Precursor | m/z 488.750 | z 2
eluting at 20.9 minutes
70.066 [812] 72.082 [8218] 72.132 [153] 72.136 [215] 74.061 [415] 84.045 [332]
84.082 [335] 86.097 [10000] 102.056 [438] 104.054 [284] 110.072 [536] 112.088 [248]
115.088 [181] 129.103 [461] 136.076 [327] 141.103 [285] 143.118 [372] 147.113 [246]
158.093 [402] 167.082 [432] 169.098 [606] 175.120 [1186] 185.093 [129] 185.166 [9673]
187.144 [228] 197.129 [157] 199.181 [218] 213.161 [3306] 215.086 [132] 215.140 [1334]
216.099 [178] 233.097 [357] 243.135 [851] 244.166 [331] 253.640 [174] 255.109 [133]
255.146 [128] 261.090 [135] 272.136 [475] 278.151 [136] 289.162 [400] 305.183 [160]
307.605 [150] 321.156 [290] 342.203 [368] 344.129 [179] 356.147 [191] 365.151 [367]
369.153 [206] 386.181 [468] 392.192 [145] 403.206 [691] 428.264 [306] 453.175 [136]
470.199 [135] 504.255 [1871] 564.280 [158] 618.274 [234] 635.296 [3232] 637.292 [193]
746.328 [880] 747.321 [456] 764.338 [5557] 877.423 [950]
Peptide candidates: {"VLEMTNNR": 0.99}
PTMs: none | Monoisotopic mass: 975.4808 Da | Share of listed intensity explained: 84% | Bonds covered: 7 of 7 | Protein match: NADP-dependent isopropanol dehydrogenase (adh, Q1Q2Z1) | Neutral mass: 975.485 Da
Assigned peaks:
ion	m/z
imm V	72.082
imm T	74.061
imm E-H2O	84.045
imm L/I	86.097
imm E	102.056
imm M	104.054
imm R-NH3	112.088
y(1)-NH3+	158.093
y(1)+	175.120
a(2)+	185.166
b(2)+	213.161
internal MT-H2O	215.086
internal LE-CO	215.140
internal TN	216.099
internal MT	233.097
internal LE	243.135
internal EM	261.090
y(2)-NH3+	272.136
y(2)+	289.162
b(3)+	342.203
y(3)-NH3+	386.181
y(3)+	403.206
y(4)+	504.255
y(5)-NH3+	618.274
y(5)+	635.296
y(6)-H2O+	746.328
y(6)+	764.338
y(7)+	877.423

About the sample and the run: Species listed for the study: Candidatus Kuenenia stuttgartensis and Candidatus Brocadia sapporoensis. Sample details: material: enrichment culture biomass. The enzyme used for digestion was trypsin. MS/MS on Q Exactive, fragmentation by HCD.